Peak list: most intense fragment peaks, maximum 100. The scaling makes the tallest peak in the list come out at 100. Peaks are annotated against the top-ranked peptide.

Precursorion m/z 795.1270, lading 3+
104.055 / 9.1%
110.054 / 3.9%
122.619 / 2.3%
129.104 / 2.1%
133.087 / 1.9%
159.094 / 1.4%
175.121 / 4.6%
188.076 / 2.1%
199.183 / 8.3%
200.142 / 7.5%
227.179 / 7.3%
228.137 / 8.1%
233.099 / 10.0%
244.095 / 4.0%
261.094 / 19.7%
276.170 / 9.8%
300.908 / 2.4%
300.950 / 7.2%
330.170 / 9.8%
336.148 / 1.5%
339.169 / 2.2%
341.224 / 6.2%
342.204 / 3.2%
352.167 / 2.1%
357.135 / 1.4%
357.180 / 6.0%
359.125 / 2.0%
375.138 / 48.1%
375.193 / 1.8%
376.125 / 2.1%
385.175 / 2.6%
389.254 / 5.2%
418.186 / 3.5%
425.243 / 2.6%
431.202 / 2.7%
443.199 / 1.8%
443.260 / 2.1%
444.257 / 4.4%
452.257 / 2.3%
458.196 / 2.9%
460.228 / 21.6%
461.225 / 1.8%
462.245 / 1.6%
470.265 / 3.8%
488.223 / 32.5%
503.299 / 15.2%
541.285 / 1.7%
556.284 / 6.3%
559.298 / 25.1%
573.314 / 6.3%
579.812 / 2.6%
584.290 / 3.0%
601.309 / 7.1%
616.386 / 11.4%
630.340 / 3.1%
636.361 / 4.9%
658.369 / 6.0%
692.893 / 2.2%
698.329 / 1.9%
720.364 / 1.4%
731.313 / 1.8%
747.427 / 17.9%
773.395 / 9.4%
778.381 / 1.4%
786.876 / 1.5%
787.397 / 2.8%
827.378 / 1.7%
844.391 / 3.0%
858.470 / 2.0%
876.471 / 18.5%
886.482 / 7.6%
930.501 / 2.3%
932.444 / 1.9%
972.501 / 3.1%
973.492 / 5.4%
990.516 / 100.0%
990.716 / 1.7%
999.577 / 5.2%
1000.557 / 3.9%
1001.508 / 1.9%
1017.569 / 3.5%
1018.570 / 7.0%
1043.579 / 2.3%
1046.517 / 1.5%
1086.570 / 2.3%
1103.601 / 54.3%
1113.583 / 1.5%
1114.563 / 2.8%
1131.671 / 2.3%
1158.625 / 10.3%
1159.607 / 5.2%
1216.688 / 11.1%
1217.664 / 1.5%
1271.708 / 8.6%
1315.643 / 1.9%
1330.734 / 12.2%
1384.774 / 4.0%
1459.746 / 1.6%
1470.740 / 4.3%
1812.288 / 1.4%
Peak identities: 462.245 -> y4, 559.298 -> y5, 658.369 -> y6, 773.395 -> y7, 886.482 -> y8, 999.577 -> y9, 227.179 -> b2, 342.204 -> b3, 1043.579 -> b9, 1158.625 -> b10, 579.812 -> b10²⁺, 1271.708 -> b11, 636.361 -> b11²⁺, 1384.774 -> b12, 692.893 -> b12²⁺, 129.104 -> y1-H2O, 541.285 -> y5-H2O, 199.183 -> a2, 104.055 -> immonium M
ID: LLDPIKESFDIIIIDVPPMSK
Certainty: 90%
Modified residues: none
Calculated monoisotopic mass: 2382.3120 Da
Precursor error: +19.8 ppm
Share of listed intensity explained: 17%
Backbone bonds with an ion: 11 of 20
Species: Leuconostoc gasicomitatum

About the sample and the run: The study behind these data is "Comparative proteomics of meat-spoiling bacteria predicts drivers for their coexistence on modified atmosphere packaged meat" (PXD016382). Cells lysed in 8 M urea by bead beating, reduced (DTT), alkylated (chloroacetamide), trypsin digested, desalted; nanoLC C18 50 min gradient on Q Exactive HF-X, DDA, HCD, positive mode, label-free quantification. Recorded for this sample: material: bacterial cells; medium: meat simulation medium; time: exponential growth phase. Digestion: trypsin. Acquired on Q Exactive HF-X with HCD.